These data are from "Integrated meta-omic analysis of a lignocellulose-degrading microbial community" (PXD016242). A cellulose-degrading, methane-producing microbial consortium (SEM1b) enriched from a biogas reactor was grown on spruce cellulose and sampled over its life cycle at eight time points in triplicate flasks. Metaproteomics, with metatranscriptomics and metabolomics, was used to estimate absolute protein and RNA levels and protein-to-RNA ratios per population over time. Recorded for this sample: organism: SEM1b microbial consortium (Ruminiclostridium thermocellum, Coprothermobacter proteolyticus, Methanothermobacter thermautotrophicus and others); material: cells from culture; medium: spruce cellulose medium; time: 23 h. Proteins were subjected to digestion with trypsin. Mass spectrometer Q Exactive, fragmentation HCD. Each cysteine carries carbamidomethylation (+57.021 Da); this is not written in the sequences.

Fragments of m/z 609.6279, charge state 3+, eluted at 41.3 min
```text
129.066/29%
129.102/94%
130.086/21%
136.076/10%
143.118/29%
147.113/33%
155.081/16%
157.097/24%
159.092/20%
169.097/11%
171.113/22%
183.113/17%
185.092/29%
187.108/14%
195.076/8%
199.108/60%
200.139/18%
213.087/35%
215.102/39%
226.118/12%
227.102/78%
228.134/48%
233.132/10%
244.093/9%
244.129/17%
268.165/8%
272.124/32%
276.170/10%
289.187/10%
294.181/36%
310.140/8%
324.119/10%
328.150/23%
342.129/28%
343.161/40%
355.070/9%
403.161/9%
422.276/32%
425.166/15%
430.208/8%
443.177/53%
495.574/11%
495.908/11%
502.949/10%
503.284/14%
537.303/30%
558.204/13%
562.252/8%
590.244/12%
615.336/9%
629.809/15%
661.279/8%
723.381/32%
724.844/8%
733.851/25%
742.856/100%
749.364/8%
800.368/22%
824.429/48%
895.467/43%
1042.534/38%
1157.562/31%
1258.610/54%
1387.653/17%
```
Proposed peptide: AGVN[Deamidated]PETDFATWDKFK, 99%
PTMs: deamidation on N4 | Mass error: +5.2 ppm | Bond coverage: 14 of 15 | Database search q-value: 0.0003 | Species: Acetivibrio thermocellus
Assignments:
b2	129.07
y1-H2O	129.10
y1-NH3	130.09
y1	147.11
int GV	157.10
immonium W	159.09
int N[Deamidated]P-CO	185.09
int VN[Deamidated]-CO	187.11
int PE-CO	199.11
a3	200.14
int N[Deamidated]P	213.09
int VN[Deamidated]	215.10
int PE	227.10
b3	228.13
int DK	244.13
int GVN[Deamidated]	272.12
y2-H2O	276.17
y2	294.18
int PET-H2O	310.14
int N[Deamidated]PE-H2O	324.12
int PET	328.15
int N[Deamidated]PE	342.13
b4	343.16
int TWD	403.16
y3	422.28
int WDK	430.21
int N[Deamidated]PET	443.18
y4	537.30
int PETDF	590.24
y10^2+	629.81
int PETDFA	661.28
y5	723.38
y12-H2O^2+	733.85
y12^2+	742.86
y13^2+	800.37
y6	824.43
y7	895.47
y8	1042.53
y9	1157.56
y10	1258.61
y11	1387.65